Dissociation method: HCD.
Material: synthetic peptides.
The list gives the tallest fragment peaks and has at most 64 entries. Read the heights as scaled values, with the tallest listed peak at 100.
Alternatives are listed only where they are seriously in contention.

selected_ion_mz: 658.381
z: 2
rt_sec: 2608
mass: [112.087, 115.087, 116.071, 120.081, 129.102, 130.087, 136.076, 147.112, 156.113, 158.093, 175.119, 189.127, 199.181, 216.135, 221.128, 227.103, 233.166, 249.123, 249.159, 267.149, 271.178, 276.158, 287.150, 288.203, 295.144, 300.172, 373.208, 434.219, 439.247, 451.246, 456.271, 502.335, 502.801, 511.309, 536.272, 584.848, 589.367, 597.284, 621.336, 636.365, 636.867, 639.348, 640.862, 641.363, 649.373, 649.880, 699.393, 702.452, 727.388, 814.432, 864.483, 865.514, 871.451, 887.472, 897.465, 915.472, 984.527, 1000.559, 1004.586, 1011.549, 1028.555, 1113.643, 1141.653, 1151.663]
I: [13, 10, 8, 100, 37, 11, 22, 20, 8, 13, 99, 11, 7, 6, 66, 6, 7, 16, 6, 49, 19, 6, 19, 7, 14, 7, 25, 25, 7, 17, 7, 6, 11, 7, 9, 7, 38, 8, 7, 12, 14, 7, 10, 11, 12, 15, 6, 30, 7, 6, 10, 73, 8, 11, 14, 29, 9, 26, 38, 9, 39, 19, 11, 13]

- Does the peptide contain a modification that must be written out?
  No.

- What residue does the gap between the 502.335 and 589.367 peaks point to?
  The gap equals 87.032 and corresponds to serine (S), which has a residue mass of 87.032.

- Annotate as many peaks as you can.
  175.12  y1 +R
288.20  y2 +I
502.34  y4 +TL
589.37  y5 +S
702.45  y6 +I
865.51  y7 +Y
511.31  y8^2+ +R
584.85  y9^2+ +F
295.14  b2 +FF
451.25  b3 +R
727.39  b5 +YI
814.43  b6 +S
915.47  b7 +T
1028.56  b8 +L
158.09  y1-NH3
271.18  y2-NH3
1004.59  y8-NH3
502.80  y8-NH3^2+
1151.66  y9-NH3
434.22  b3-NH3
597.28  b4-NH3
897.47  b7-H2O
267.15  a2
699.39  a5
887.47  a7
1000.56  a8
649.37  prec-H2O^2+
112.09  R-NH3 immonium
120.08  F immonium
136.08  Y immonium
649.88  prec-H2O^2+ M+1

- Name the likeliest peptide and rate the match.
  FFRYISTLIR (prob. 0.99)

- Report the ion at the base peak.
  m/z 120.081 = F immonium; the immonium ion of phenylalanine.